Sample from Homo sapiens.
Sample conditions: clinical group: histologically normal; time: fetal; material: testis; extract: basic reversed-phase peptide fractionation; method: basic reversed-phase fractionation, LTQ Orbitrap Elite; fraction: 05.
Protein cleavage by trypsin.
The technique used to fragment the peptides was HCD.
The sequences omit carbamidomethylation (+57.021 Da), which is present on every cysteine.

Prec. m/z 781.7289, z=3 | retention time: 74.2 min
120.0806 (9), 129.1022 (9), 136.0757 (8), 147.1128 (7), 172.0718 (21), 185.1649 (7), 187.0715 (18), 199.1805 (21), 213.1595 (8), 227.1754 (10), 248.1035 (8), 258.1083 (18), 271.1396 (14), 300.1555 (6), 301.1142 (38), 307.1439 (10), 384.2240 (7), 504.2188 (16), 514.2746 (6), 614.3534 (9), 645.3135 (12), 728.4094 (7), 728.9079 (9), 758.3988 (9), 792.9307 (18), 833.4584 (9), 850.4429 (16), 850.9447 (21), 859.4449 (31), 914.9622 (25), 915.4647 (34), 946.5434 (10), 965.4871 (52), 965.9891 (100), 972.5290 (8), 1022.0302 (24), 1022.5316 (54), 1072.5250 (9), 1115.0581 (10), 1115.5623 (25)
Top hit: [Carbamyl]-AGELTEDEVERVITIMQNPR (almost certain, 99%)
Calculated mass: 2342.1536 Da
Backbone bonds with an ion: 14 of 19
From protein: Small ribosomal subunit protein uS13 (RPS18, P62269)
Residues: 56-75
Organism: Homo sapiens
Stretches of unproven order: V9-E10, R11-V12, Q17-R20
Peak assignments: 965.99 [y16++ isotope]; 1022.53 [y17++ isotope]; 965.49 [y16++]; 301.11 [b3]; 915.46 [y15++ isotope]; 859.44 [y7]; 914.96 [y15++]; 1115.56 [y19++ isotope]; 1022.03 [y17++]; 850.94 [y14++ isotope]; 172.07 [b2]; 792.93 [y13++]; 187.07 [internal GE]; 850.44 [y14++]; 645.31 [y5]; 1115.06 [y19++]; 614.35 [y10++]; 758.40 [y6]; 728.91 [y12++ isotope]; 972.53 [y8]; 213.16 [internal VI]; 728.41 [y12++]; 185.16 [internal VI-CO]; 514.27 [y4]; 300.16 [internal GEL]